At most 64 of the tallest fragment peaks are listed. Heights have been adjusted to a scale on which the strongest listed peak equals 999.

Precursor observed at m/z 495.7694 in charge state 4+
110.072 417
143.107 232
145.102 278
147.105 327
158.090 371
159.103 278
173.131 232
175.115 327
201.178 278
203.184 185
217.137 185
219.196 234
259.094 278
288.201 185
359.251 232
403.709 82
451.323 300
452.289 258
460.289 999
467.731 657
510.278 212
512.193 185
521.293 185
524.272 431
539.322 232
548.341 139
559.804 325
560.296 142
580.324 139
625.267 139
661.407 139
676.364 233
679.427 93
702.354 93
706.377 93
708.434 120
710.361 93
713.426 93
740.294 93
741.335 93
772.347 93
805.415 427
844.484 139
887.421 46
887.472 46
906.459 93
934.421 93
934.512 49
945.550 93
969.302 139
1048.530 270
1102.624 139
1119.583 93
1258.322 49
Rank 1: [iTRAQ8plex]-FSHEEIAMATVTALR
Probability: 99%
Other contenders: none
PTMs: an iTRAQ 8-plex tag on the N-terminus; Bonds covered: 9 of 14; Precursor neutral mass: 1979.048 Da; Residues the ladder does not order: M8-V11, T12-A13, L14-R15
Interpreted peaks: 288.20 = y2, 460.29 = y4, 452.29 = b1, 539.32 = b2, 676.36 = b3, 805.42 = b4, 467.73 = b5++, 524.27 = b6++, 559.80 = b7++, 158.09 = y1-NH3, 713.43 = y7-H2O, 844.48 = y8-H2O, 521.29 = b2-H2O, 702.35 = b10-H2O++, 259.09 = int(EE), 110.07 = imm(H)

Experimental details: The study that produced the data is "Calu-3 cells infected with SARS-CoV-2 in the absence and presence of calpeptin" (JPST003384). The sample was prepared from Homo sapiens. Sample details: strain: Calu-3; material: cells. Digestion: trypsin. The instrument was TripleTOF 5600.